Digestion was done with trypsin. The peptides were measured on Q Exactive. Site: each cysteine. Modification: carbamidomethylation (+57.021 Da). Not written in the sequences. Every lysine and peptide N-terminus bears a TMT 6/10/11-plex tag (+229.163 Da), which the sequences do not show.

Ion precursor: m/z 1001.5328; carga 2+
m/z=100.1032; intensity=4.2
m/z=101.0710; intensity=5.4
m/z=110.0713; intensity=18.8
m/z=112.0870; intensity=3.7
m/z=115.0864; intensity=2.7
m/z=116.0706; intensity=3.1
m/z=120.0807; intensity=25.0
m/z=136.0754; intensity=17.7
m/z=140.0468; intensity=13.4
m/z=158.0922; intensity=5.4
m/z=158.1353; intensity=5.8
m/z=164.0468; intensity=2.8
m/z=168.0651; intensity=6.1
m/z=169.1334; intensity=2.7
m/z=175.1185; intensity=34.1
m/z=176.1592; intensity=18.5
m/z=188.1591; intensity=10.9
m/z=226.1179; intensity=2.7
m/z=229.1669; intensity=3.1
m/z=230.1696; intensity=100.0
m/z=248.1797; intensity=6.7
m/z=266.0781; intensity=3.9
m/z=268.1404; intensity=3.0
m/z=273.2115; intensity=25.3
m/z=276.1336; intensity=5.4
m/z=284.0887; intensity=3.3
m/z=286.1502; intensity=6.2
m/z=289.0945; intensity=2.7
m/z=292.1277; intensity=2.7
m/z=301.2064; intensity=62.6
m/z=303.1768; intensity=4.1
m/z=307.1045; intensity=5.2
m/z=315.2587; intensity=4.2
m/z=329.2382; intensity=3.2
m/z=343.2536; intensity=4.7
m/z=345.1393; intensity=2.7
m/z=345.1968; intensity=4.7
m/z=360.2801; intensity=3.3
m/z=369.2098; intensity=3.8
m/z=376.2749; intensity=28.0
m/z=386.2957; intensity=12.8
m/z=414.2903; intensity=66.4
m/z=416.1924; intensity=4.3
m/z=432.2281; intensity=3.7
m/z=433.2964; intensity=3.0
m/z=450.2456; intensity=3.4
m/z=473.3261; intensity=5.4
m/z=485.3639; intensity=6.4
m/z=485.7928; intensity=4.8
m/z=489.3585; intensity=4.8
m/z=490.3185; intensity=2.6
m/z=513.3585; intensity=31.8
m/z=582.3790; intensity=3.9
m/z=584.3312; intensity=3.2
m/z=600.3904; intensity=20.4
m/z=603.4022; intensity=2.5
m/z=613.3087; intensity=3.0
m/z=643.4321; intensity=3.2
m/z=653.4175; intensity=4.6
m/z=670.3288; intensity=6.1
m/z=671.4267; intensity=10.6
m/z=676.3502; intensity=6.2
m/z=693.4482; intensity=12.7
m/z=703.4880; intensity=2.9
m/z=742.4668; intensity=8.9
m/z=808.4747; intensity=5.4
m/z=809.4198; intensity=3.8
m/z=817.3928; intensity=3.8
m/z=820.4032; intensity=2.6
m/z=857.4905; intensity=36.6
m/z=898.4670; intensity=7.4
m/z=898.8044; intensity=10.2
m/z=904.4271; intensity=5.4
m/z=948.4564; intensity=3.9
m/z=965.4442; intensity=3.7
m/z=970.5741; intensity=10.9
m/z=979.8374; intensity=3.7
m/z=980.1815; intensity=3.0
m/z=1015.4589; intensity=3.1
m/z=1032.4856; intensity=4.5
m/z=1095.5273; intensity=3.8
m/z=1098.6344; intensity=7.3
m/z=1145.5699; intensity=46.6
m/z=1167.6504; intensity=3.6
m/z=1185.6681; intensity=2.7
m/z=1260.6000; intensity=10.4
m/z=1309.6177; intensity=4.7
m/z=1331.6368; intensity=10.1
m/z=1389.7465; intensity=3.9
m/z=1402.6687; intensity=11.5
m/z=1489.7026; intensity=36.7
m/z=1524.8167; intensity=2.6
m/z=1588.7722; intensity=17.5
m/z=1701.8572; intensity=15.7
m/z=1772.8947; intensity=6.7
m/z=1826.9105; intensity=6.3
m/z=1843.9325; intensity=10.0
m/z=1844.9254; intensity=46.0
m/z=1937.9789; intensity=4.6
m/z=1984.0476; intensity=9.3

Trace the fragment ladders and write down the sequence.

The precursor is at m/z 1001.5328, its charge is 2+, and its neutral mass is 2001.051 Da.

The y ladder begins at 19.018 (water plus a proton) and is read from the C-terminus:
y1 175.1185: +156.1007 = R
y2 303.1768: +128.0583 = Q
y3 450.2456: +147.0688 = F
y4 613.3087: +163.0631 = Y
y5 670.3288: +57.0201 = G
y6 817.3928: +147.0640 = F
y7 904.4271: +87.0343 = S
y8 1032.4856: +128.0585 = Q
y9 1145.5699: +113.0843 = L/I
y10 1260.6000: +115.0301 = D
y11 1331.6368: +71.0368 = A
y12 1402.6687: +71.0319 = A
y13 1489.7026: +87.0339 = S
y14 1588.7722: +99.0696 = V
y15 1701.8572: +113.0850 = L/I
Going from the last y ion to the whole peptide (MH+): 300.20 = A with the terminal +229.16

Take a proton (1.007) as the start and read the b series from the N-terminus:
b1 301.2064: +300.1991 = A with the terminal +229.16
b2 414.2903: +113.0839 = L/I
b3 513.3585: +99.0682 = V
b4 600.3904: +87.0319 = S
b5 671.4267: +71.0363 = A
b6 742.4668: +71.0401 = A
b7 857.4905: +115.0237 = D
b8 970.5741: +113.0836 = L/I
b9 1098.6344: +128.0603 = Q
b10 1185.6681: +87.0337 = S
b12 1389.7465: +204.0784 = possibly F + G (order not shown)

Record: peptide ALVSAADLQSFGYFQR, matched; mass 2001.052 Da, calculated. The masses do not tell L from I, so that choice is not read from the ladders.

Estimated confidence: 99%
Matched peaks: 101.0710 imm. Q, 112.0870 imm. R-NH3, 120.0807 imm. F, 136.0754 imm. Y, 158.0922 y1-NH3, 175.1185 y1, 230.1696 intact tag, 273.2115 a1, 276.1336 FQ internal, 286.1502 y2-NH3, 292.1277 SFG internal, 301.2064 b1, 303.1768 y2, 345.1393 SAAD internal, 386.2957 a2, 414.2903 b2, 450.2456 y3, 485.3639 a3, 513.3585 b3, 582.3790 b4-H2O, 600.3904 b4, 613.3087 y4, 643.4321 a5, 653.4175 b5-H2O, 670.3288 y5, 671.4267 b5, 742.4668 b6, 817.3928 y6, 857.4905 b7, 904.4271 y7, 970.5741 b8, 1015.4589 y8-NH3, 1032.4856 y8, 1098.6344 b9, 1145.5699 y9, 1167.6504 b10-H2O, 1185.6681 b10, 1260.6000 y10, 1331.6368 y11, 1389.7465 b12, 1402.6687 y12, 1489.7026 y13, 1588.7722 y14, 1701.8572 y15